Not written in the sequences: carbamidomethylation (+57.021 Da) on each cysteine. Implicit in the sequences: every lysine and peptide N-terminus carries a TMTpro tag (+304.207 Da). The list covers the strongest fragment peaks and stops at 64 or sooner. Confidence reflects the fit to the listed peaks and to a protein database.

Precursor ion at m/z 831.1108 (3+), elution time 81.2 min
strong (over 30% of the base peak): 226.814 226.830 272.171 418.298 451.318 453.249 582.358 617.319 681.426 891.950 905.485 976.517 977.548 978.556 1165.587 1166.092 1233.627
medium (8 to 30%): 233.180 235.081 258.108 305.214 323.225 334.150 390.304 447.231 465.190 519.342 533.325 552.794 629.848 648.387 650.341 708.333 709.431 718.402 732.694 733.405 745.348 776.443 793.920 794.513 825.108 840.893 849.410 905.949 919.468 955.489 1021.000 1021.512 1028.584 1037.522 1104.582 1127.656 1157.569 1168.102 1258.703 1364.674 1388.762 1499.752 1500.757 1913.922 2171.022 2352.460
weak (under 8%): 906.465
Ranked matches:
1. ITEQEAQEMVD(-h2o)HLVMK (prob. 90%)
Modifications: dehydration on D11
Calculated monoisotopic mass: 2490.3108 Da
Error: -0.1 ppm
Backbone bonds with an ion: 14 of 15
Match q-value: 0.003
Observed mass: 2490.311 Da
Assigned peaks: 451.318 is y1, 582.358 is y2, 681.426 is y3, 794.513 is y4, 1028.584 is y6, 1127.656 is y7, 1258.703 is y8, 629.848 is y8++, 793.920 is y11++, 1037.522 is y15++, 418.298 is b1, 519.342 is b2, 648.387 is b3, 776.443 is b4, 905.485 is b5, 976.517 is b6, 1104.582 is b7, 1233.627 is b8, 1364.674 is b9, 849.410 is b12++, 905.949 is b13++, 955.489 is b14++, 1021.000 is b15++, 840.893 is b12-NH3++, 390.304 is a1, 825.108 is prec-H2O+++, 235.081 is internal D(-h2o)H, 258.108 is internal EQ, 334.150 is internal VD(-h2o)H, 447.231 is internal VD(-h2o)HL, 465.190 is internal MVD(-h2o)H, 305.214 is intact tag

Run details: The sample was digested using trypsin. Spectra from Orbitrap Fusion Lumos.